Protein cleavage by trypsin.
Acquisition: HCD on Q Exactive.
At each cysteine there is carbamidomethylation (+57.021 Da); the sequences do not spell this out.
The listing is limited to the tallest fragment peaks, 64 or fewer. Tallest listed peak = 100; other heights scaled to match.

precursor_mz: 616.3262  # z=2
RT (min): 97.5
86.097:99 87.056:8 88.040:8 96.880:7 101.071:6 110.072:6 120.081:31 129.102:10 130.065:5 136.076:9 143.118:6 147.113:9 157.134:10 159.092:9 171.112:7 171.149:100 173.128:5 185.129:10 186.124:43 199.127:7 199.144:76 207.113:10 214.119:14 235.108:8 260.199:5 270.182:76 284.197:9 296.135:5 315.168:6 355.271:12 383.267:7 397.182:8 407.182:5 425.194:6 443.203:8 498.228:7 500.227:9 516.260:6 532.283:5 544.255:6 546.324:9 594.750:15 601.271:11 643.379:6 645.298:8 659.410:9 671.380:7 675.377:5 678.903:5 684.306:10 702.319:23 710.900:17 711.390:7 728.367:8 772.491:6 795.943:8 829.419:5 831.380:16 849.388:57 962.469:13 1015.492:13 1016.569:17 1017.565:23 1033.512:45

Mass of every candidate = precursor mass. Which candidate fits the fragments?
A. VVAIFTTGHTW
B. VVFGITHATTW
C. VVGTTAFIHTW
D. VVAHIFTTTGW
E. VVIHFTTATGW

Choose A, VVAIFTTGHTW.

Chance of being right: 99%
Fragment annotation:
86.097: imm. L/I
110.072: imm. H
120.081: imm. F
143.118: int. VA-CO
157.134: int. AI-CO
159.092: imm. W
171.112: int. VA
171.149: a2
185.129: int. AI
199.144: b2
270.182: b3
284.197: int. VAI
296.135: int. TGH
355.271: a4
383.267: b4
397.182: int. TTGH
425.194: y7²⁺
443.203: y3
500.227: y4
601.271: y5
684.306: y6-H2O
702.319: y6
831.380: y7-H2O
849.388: y7
962.469: y8
1015.492: y9-H2O
1033.512: y9